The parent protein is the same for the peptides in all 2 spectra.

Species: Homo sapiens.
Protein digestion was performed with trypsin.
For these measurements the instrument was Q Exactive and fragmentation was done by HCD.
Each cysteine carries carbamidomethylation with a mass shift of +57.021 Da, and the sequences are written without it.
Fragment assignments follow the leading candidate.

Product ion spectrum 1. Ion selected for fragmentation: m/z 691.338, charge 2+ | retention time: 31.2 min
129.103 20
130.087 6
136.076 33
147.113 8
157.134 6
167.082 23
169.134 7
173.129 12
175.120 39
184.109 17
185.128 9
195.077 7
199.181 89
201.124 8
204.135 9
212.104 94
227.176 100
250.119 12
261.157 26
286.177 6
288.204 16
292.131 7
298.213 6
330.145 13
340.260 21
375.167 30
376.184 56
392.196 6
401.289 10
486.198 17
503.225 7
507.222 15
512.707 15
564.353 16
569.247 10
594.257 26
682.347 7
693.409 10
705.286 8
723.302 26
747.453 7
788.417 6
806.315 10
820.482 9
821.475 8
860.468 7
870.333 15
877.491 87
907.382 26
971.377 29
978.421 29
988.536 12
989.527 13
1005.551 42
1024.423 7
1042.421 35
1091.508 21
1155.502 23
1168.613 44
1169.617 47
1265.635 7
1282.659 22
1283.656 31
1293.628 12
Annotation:
147.113 y1 +K
204.135 y2 +G
261.157 y3 +G
376.184 y4 +N(deam)
507.222 y5 +M
594.257 y6 +S
723.302 y7 +E
870.333 y8 +M(ox)
971.377 y9 +T
486.198 y9^2
1042.421 y10 +A
1155.502 y11 +L
227.176 b2 +LL
340.260 b3 +L
788.417 b7
129.103 y1-18
130.087 y1-17
705.286 y7-18
907.382 y9-64
978.421 y10-64
1024.423 y10-18
512.707 y10-18^2
1091.508 y11-64
569.247 y11-18^2
199.181 a2
286.177 internal LAT
298.213 internal LLA
Ranked matches:
1) LLLATM(ox)ESMN(deam)GGK	99%

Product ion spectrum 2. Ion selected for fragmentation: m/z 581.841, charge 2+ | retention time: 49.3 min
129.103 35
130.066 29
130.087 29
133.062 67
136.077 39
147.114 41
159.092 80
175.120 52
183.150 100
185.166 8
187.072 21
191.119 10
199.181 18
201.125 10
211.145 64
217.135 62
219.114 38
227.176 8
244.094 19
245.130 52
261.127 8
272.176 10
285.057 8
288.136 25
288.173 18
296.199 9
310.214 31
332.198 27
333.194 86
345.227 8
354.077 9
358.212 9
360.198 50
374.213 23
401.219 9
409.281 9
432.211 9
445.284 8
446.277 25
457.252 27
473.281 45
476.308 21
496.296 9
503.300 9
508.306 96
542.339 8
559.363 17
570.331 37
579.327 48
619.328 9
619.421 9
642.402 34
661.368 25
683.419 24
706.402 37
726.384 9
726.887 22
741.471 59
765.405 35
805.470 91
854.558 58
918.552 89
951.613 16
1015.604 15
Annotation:
147.114 y1 +K
333.194 y2 +W
446.277 y3 +I
559.363 y4 +L
706.402 y5 +M(ox)
805.470 y6 +V
918.552 y7 +L
1015.604 y8 +P
508.306 y8^2
245.130 b2 +FP
358.212 b3 +L
129.103 y1-18
130.087 y1-17
542.339 y4-17
642.402 y5-64
741.471 y6-64
854.558 y7-64
951.613 y8-64
476.308 y8-64^2
217.135 a2
310.214 internal PLV
360.198 internal LVM(ox)
374.213 internal M(ox)LI
457.252 internal PLVM(ox)
473.281 internal LVM(ox)L
570.331 internal PLVM(ox)L
683.419 internal PLVM(ox)LI
159.092 imm(W)
Ranked matches:
1) FPLVM(ox)LIWK	99%

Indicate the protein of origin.
Aldehyde dehydrogenase 1A1 (ALDH1A1, P00352).

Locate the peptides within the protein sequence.
LLLATMESMNGGK (101-113), FPLVMLIWK (171-179).

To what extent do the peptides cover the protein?
The coverage comes to 22 of 501 residues, or 4%.